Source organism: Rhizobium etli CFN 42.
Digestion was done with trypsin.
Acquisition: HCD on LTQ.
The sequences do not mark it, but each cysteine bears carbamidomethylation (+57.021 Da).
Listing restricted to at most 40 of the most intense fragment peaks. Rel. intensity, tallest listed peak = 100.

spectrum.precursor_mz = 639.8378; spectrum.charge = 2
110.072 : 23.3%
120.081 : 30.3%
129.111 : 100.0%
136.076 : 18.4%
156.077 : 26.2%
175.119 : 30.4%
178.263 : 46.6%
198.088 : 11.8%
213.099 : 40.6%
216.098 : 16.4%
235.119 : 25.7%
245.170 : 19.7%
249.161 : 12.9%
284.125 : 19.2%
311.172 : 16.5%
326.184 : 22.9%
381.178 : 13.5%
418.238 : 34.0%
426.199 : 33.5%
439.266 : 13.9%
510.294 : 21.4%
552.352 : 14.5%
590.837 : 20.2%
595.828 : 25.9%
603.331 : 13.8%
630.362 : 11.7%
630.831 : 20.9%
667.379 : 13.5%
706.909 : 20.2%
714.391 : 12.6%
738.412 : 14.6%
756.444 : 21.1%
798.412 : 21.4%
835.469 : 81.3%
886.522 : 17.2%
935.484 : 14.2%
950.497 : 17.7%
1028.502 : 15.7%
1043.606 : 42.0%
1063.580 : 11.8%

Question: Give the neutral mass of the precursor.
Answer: Neutral mass = 2 × (m/z − 1.00728) = 1277.661 Da.

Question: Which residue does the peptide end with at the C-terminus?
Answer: Residue: histidine (H).

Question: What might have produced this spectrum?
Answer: QSLDPADLLIGH
Reliability: confident

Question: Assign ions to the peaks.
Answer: immonium H at 110.072; y1 at 156.077; b2-H2O at 198.088; y2 at 213.099; b2 at 216.098; DPA internal at 284.125; b3-H2O at 311.172; y3 at 326.184; y8++ at 418.238; b4-H2O at 426.199; y4 at 439.266; PADLL internal at 510.294; y5 at 552.352; precursor-H2O++ at 630.831; y6 at 667.379; y7 at 738.412; y8 at 835.469; b9-H2O at 935.484; y9 at 950.497; y10 at 1063.580

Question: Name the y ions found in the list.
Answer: y1, y2, y3, y4, y5, y6, y7, y8, y9 and y10.

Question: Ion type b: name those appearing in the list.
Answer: b2.

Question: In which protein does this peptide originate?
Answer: Xylose isomerase (xylA, Q2K433), residues 344 to 355.